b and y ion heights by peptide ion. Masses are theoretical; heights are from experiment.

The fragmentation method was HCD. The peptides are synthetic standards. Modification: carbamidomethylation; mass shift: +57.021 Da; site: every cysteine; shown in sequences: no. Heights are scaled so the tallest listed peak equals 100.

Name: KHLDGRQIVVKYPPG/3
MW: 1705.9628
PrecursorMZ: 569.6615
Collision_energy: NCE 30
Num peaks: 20
173.092 26 y2+
266.161 9 b2+
270.145 100 y3+
379.245 4 b3+
433.208 7 y4+
474.772 4 b8++
494.272 6 b4+
524.307 7 b9++
561.303 4 y5+
573.841 18 b10++
607.356 8 y11++
637.888 10 b11++
660.372 2 y6+
664.870 9 y12++
719.420 24 b12++
721.412 27 y13++
767.946 4 b13++
789.941 16 y14++
1047.606 2 b9+
1146.674 4 b10+

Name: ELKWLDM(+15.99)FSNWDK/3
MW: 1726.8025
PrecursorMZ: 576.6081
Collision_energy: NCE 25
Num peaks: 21
147.113 6 y1+
243.134 5 b2+
262.140 11 y2+
325.151 6 y5++
398.685 11 y6++
448.219 11 y3+
466.731 2 b7++
472.203 23 y7++
529.716 16 y8++
557.308 2 b4+
562.262 31 y4+
586.258 2 y9++
649.294 100 y5+
670.392 4 b5+
679.298 2 y10++
743.345 33 y11++
785.419 5 b6+
796.362 72 y6+
799.887 2 y12++
943.398 10 y7+
1058.425 6 y8+

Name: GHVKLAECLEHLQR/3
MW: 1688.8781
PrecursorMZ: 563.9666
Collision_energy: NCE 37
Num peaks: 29
175.119 19 y1+
195.088 100 b2+
277.164 12 y4++
294.156 23 b3+
303.178 13 y2+
341.685 2 y5++
398.227 2 y6++
416.262 21 y3+
422.251 2 b4+
448.226 3 b8++
478.243 6 y7++
535.335 4 b5+
542.764 3 y8++
553.320 38 y4+
569.290 1 b10++
578.282 7 y9++
606.372 3 b6+
634.824 6 y10++
682.363 28 y5+
698.872 11 y11++
735.415 3 b7+
748.406 5 y12++
795.447 13 y6+
895.445 2 b8+
955.478 13 y7+
1084.520 9 y8+
1137.572 3 b10+
1155.557 15 y9+
1268.642 9 y10+

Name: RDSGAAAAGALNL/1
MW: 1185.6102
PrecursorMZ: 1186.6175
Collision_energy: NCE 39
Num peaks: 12
246.145 26 y2+
272.135 100 b2+
359.167 22 b3+
416.189 12 b4+
487.226 18 b5+
558.263 33 b6+
629.300 14 b7+
700.337 14 b8+
757.359 16 b9+
828.396 20 b10+
941.480 26 b11+
1055.523 28 b12+

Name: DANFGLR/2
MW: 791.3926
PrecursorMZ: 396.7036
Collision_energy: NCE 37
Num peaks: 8
175.119 100 y1+
187.071 36 b2+
288.203 27 y2+
301.114 5 b3+
345.224 79 y3+
492.293 68 y4+
606.336 49 y5+
677.373 5 y6+

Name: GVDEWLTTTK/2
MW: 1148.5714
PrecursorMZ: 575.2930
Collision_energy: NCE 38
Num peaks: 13
147.113 28 y1+
157.097 93 b2+
248.160 53 y2+
272.124 42 b3+
349.208 65 y3+
401.167 5 b4+
450.256 100 y4+
563.340 53 y5+
587.246 3 b5+
700.330 1 b6+
749.419 38 y6+
878.462 11 y7+
993.489 29 y8+

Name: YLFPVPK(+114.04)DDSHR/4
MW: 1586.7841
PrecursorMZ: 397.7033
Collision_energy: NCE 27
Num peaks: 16
175.119 7 y1+
200.109 4 y3++
277.155 15 b2+
323.490 10 y7+++
388.863 2 y9+++
399.210 7 y3+
424.223 12 b3+
436.204 5 y6++
484.731 100 y7++
514.237 4 y4+
521.276 10 b4+
534.265 2 y8++
582.791 2 y9++
629.264 10 y5+
871.402 6 y6+
968.454 2 y7+

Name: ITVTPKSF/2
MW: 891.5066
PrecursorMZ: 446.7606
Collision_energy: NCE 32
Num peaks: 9
166.086 5 y1+
215.139 28 b2+
253.118 4 y2+
381.213 20 y3+
415.255 2 b4+
478.266 100 y4+
579.314 35 y5+
678.382 12 y6+
779.430 17 y7+

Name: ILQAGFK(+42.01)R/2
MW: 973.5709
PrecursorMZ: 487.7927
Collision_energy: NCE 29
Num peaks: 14
175.119 9 y1+
227.175 27 b2+
275.161 9 y4++
310.679 1 y5++
345.224 12 y2+
355.234 15 b3+
374.709 8 y6++
426.271 2 b4+
431.251 6 y7++
492.293 6 y3+
549.314 52 y4+
620.352 89 y5+
748.410 100 y6+
861.494 18 y7+

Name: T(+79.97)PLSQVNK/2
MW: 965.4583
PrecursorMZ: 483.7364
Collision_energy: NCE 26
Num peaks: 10
147.113 12 y1+
261.156 15 y2+
279.074 4 b2+
360.224 6 y3+
392.158 4 b3+
393.229 75 y7++
488.283 7 y4+
575.315 87 y5+
688.399 54 y6+
785.452 100 y7+